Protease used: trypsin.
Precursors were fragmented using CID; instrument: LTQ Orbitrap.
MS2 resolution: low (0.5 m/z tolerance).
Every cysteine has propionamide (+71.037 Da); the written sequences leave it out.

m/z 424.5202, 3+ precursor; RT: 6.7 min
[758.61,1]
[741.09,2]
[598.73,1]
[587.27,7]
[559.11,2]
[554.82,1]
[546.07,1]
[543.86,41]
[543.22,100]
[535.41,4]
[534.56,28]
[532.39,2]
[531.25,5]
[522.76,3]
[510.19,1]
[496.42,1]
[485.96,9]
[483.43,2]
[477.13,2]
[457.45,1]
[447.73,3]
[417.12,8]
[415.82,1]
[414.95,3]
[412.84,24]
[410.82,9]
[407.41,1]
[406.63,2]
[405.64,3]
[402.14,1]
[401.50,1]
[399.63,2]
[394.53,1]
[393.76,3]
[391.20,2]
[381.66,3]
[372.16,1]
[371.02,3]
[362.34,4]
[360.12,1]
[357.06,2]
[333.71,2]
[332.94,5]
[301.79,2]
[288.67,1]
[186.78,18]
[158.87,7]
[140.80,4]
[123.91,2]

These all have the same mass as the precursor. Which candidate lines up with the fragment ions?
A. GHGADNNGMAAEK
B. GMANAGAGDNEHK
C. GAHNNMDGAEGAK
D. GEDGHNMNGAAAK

D: GEDGHNMNGAAAK. b and y ions with a match: 2 for A, 1 for B, 3 for C and 11 for D.

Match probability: 0.99
Fragment annotation: 417.12 is y5, 531.25 is y6 +N, 485.96 is y10++, 543.22 is y11++ +D, 405.64 is y12+++ +E, 186.78 is b2 +GE, 371.02 is b7++, 158.87 is a2, 534.56 is y11-H2O++ or y11-NH3++, 532.39 is y6 isotope